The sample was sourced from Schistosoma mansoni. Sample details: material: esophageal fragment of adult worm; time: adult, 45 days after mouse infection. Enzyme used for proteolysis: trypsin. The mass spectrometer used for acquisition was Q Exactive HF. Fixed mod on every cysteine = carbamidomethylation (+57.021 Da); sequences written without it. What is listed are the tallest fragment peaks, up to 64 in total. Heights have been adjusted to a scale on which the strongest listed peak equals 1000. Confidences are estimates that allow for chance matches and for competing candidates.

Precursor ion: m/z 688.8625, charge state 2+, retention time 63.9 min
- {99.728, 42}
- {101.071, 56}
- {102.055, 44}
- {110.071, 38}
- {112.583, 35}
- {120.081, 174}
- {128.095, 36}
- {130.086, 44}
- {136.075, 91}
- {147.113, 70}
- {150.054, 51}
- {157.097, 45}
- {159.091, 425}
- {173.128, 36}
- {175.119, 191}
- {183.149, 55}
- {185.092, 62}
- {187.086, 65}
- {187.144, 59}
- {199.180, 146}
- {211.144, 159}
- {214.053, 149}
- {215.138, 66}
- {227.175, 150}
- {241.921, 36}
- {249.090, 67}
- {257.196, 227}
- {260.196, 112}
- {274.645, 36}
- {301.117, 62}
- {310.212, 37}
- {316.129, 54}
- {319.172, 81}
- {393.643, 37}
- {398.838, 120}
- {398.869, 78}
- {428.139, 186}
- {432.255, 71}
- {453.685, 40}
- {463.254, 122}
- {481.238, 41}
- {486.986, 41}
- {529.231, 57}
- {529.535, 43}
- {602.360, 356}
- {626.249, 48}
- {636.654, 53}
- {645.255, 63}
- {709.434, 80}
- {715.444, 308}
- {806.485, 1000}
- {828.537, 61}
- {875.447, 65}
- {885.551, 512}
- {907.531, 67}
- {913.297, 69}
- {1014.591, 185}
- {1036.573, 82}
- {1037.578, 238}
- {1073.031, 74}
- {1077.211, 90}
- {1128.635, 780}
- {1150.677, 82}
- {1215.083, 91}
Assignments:
ion	m/z
y11	1128.635
y9	885.551
y6	602.360
y7	715.444
y1	175.119
y10	1014.591
y3	319.172
y4	432.255
b2	249.090
b6-NH3	645.255
b2-CH4SO	185.092
immonium E	102.055
Candidate peptides:
- TM[Oxidation]NEGLLGILGSR	high
Calculated mass: 1375.7130 Da | Precursor error: -1.8 ppm | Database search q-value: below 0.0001 | Protein: Elongation factor Ts, mitochondrial (G4V8Y1) | Protein positions: 83-95 | Protein's organism: Schistosoma mansoni | Residues the ladder does not order: T1-M2, G5-L6, G8-I9, G11-S12